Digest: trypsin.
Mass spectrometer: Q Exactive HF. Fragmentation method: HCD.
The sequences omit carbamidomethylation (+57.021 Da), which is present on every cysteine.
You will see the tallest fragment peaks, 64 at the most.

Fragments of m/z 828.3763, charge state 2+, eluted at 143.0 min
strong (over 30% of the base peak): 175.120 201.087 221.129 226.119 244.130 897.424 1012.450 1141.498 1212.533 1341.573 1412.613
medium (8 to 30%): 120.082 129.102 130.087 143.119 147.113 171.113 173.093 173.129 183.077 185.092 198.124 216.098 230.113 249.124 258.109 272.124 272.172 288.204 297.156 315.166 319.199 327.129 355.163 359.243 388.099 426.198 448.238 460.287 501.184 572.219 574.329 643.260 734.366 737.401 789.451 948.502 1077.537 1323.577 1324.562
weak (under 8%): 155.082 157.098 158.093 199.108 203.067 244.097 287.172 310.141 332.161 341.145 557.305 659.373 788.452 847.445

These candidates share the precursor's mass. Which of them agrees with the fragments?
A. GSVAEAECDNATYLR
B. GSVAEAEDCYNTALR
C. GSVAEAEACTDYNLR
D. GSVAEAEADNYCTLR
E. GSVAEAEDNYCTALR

GSVAEAEDCYNTALR, listed as B. A count of matched b and y ions gives 10 for A, 14 for B, 9 for C, 9 for D and 12 for E.

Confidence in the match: 0.99
Marked peaks:
y10 1212.533
b3-H2O 226.119
y8 1012.450
y7 897.424
y9 1141.498
y1 175.120
int. AE 201.087
y11 1341.573
b3 244.130
y12 1412.613
y5 574.329
y6 737.401
int. TA 173.093
y11-H2O 1323.577
b4 315.166
y3 359.243
int. VA 171.113
int. AEA 272.124
y2 288.204
b4-H2O 297.156
int. NT 216.098
y4 460.287
b5-H2O 426.198
int. AE-H2O 183.077
int. VA-CO 143.119
y11-NH3 1324.562
a4 287.172
y1-NH3 158.093
int. TA-H2O 155.082
y5-NH3 557.305